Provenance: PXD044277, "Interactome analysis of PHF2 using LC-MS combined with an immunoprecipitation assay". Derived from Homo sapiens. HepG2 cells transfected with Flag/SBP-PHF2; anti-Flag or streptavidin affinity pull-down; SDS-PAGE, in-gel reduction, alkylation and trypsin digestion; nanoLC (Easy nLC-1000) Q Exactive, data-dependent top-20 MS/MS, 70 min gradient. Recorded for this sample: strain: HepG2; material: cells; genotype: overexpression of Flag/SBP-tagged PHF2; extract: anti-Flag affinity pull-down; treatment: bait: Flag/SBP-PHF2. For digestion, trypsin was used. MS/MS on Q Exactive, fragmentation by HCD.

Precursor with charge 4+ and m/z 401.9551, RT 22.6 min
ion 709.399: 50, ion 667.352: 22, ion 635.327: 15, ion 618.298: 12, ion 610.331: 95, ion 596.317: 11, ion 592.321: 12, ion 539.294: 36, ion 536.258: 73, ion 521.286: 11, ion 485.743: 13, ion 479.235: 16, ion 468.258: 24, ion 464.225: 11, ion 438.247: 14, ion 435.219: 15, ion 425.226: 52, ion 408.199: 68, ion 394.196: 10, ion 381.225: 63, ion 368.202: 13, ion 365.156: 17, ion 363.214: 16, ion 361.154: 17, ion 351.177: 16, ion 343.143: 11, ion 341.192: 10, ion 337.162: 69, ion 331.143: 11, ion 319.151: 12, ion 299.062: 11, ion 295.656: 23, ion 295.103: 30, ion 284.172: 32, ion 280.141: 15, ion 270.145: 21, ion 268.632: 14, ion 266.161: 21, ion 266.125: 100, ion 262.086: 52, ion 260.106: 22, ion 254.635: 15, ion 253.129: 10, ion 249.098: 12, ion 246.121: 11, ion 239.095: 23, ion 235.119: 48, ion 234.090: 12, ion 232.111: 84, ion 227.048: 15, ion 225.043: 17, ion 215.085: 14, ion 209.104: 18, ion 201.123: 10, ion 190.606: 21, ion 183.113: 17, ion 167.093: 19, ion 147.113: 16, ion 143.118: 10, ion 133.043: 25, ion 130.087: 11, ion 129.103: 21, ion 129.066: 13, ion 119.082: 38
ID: [+57.0215]-AHAAQVTC[+57.0215]VAASPHK
Est. probability: 0.45
Other candidates: AH[+57.0215]AAQVTC[+57.0215]VAASPHK, 0.45
These differ only in where the modification sits.
Source protein: Methylosome protein WDR77 (WDR77, Q9BQA1); Protein's organism: Homo sapiens; Neutral mass: 1603.791 Da
Interpreted peaks (best match):
ion 709.399: 50 (y7), ion 667.352: 22 (unknown), ion 635.327: 15 (b6), ion 618.298: 12 (b6-17), ion 610.331: 95 (y6), ion 596.317: 11 (unknown), ion 592.321: 12 (y6-18), ion 539.294: 36 (y5), ion 536.258: 73 (b5), ion 521.286: 11 (y5-18), ion 485.743: 13 (y9^2), ion 479.235: 16 (unknown), ion 468.258: 24 (y4), ion 464.225: 11 (unknown), ion 438.247: 14 (unknown), ion 435.219: 15 (y8^2), ion 425.226: 52 (unknown), ion 408.199: 68 (b4), ion 394.196: 10 (unknown), ion 381.225: 63 (y3), ion 368.202: 13 (unknown), ion 365.156: 17 (unknown), ion 363.214: 16 (y3-18), ion 361.154: 17 (internal VTC[+57.0215]), ion 351.177: 16 (unknown), ion 343.143: 11 (internal VTC[+57.0215]-18), ion 341.192: 10 (unknown), ion 337.162: 69 (b3), ion 331.143: 11 (internal C[+57.0215]VA), ion 319.151: 12 (b3-18), ion 299.062: 11 (unknown), ion 295.656: 23 (unknown), ion 295.103: 30 (unknown), ion 284.172: 32 (y2), ion 280.141: 15 (internal HAA), ion 270.145: 21 (unknown), ion 268.632: 14 (b5^2), ion 266.161: 21 (y2-18), ion 266.125: 100 (b2), ion 262.086: 52 (internal TC[+57.0215]), ion 260.106: 22 (internal C[+57.0215]V), ion 254.635: 15 (unknown), ion 253.129: 10 (unknown), ion 249.098: 12 (unknown), ion 246.121: 11 (unknown), ion 239.095: 23 (unknown), ion 235.119: 48 (internal PH), ion 234.090: 12 (internal TC[+57.0215]-28), ion 232.111: 84 (internal C[+57.0215]V-28), ion 227.048: 15 (unknown), ion 225.043: 17 (unknown), ion 215.085: 14 (unknown), ion 209.104: 18 (internal HA), ion 201.123: 10 (internal VT), ion 190.606: 21 (unknown), ion 183.113: 17 (internal VT-18), ion 167.093: 19 (unknown), ion 147.113: 16 (y1), ion 143.118: 10 (unknown), ion 133.043: 25 (immonium C(cam)), ion 130.087: 11 (y1-17), ion 129.103: 21 (y1-18), ion 129.066: 13 (b1), ion 119.082: 38 (unknown)